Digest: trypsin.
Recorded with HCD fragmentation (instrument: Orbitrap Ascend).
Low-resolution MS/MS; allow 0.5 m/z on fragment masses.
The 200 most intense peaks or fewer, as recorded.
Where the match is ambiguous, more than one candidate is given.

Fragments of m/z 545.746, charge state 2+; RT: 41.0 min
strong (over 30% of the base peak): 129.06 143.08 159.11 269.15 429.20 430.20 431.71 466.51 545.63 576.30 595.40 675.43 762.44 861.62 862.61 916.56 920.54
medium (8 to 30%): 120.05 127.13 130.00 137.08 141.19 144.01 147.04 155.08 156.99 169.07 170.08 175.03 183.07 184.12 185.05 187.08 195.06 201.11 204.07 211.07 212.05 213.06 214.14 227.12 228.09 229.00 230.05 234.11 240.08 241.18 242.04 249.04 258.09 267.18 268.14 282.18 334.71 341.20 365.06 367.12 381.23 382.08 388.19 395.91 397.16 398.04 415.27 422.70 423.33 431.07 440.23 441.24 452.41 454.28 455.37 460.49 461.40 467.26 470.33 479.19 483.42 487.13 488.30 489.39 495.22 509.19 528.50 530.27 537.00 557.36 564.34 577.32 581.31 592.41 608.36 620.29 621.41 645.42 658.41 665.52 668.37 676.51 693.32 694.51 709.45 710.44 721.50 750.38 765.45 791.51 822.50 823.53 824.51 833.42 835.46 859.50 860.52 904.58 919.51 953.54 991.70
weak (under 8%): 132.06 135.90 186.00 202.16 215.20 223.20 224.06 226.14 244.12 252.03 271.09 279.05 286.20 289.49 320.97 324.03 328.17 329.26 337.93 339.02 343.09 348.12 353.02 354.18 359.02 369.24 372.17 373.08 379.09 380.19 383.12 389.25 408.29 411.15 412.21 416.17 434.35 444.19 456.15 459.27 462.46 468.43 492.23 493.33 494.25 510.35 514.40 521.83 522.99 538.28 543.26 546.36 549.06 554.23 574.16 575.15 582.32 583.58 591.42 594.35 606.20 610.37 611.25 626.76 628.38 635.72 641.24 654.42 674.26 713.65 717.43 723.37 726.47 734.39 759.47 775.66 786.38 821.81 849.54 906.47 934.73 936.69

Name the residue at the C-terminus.
Lysine, symbol K.

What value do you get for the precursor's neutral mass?
In daltons, 1089.477, from (m/z − 1.00728) × 2.

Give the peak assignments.
155.08 = y(1) +K(+8.01), 269.15 = y(3) +GG, 429.20 = y(4) +C(+57.02), 576.30 = y(5) +F, 675.43 = y(6) +V, 230.05 = b(2) +DN, 137.08 = y(1)-H2O, 412.21 = y(4)-NH3, 213.06 = b(2)-NH3, 388.19 = a(3), 212.05 = b(2)-H2O or y(2), 537.00 = precursor-H2O++, 120.05 = Imm-F, 159.11 = Imm-W, 577.32 = y(5) iso1, 676.51 = y(6) iso1

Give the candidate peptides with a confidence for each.
DNWVFC(+57.02)GGK(+8.01)
Confidence: 99%

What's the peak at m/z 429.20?
The m/z 429.20 peak is y(4), meaning the last 4 residues (CGGK), charge 1+.

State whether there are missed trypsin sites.
Count: 0.

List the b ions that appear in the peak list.
b2.

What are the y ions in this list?
y1, y3, y4, y5 and y6.